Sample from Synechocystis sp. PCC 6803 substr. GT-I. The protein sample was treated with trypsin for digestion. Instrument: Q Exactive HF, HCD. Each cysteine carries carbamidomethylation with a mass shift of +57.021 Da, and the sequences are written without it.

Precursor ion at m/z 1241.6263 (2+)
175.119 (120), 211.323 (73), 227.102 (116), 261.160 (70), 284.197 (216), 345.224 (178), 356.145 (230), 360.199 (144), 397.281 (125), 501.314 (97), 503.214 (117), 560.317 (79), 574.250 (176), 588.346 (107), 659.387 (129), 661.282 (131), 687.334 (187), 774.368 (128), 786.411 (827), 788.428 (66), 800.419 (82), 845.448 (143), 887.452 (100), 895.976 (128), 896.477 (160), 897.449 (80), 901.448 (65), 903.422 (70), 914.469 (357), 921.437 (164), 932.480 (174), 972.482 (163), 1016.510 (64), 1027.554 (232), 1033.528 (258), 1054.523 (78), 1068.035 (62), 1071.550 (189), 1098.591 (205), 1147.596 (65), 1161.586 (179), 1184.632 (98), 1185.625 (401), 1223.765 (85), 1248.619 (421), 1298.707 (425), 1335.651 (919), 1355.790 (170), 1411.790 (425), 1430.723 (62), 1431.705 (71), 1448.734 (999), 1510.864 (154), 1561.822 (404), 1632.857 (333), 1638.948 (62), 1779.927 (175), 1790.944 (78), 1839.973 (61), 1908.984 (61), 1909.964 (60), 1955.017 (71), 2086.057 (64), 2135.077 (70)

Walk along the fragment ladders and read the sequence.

The precursor appears at m/z 1241.6263 with charge 2+; its neutral mass is 2481.238 Da.

We read the y series from the C-terminus, starting from water plus a proton (19.018):
y1 175.119: +156.101 = R
y3 345.224: +170.105 = a gap that fits A + V, or G + L/I (order open)
y? 501.314: +156.090 = a gap that fits R, or G + V (order open)
y? 588.346: +87.032 = S
y? 659.387: +71.041 = A
y? 788.428: +129.041 = E
y? 845.448: +57.020 = G
y? 932.480: +87.032 = S
y? 1033.528: +101.048 = T
y? 1161.586: +128.058 = Q
y? 1248.619: +87.033 = S
y? 1335.651: +87.032 = S
y? 1448.734: +113.083 = L/I
y? 1561.822: +113.088 = L/I
y? 1632.857: +71.035 = A
y? 1779.927: +147.070 = F
y? 1908.984: +129.057 = E
y? 2135.077: +226.093 = a gap that fits E + P (order open)
From the end of the y ladder to the whole peptide (MH+): 347.17 = residues not identified by this step

b series, N-terminal residue first, counted from a proton (1.007):
b2 261.160: +260.153 = a gap that fits F + L/I (order open)
b? 921.437: +660.277 = residues not identified by this step
b? 1147.596: +226.159 = a gap consistent with L/I + L/I

Across the two ladders, b 261.160 to the complement of y 2135.077: 87.02 = S

So far the sequence reads [gap 260.153]S[gap 226.093]EFALLSSQTSGEAS[gap 156.090][gap 170.105]R, with masses in place of the unread parts. Each L may be isoleucine.

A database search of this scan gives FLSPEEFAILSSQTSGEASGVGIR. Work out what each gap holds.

- FL: calculated 260.152, observed 260.153
- PE: calculated 226.095, observed 226.093
- GV: calculated 156.090, observed 156.090
- GI: calculated 170.106, observed 170.105
Peptide mass: 2481.239 Da (calculated).

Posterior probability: 99%
Peaks accounted for:
175.119,y1
345.224,y3
501.314,y5
588.346,y6
659.387,y7
788.428,y8
845.448,y9
932.480,y10
1033.528,y11
1161.586,y12
1248.619,y13
1335.651,y14
1448.734,y15
1561.822,y16
1632.857,y17
1779.927,y18
1908.984,y19
2135.077,y21
1068.035,y21 2+
261.160,b2
921.437,b8
1147.596,b10
914.469,y10-H2O
1430.723,y15-H2O
903.422,b8-H2O
1016.510,b9-H2O
1431.705,b13-H2O
227.102,internal PE
356.145,internal PEE
503.214,internal PEEF
574.250,internal PEEFA
687.334,internal PEEFAI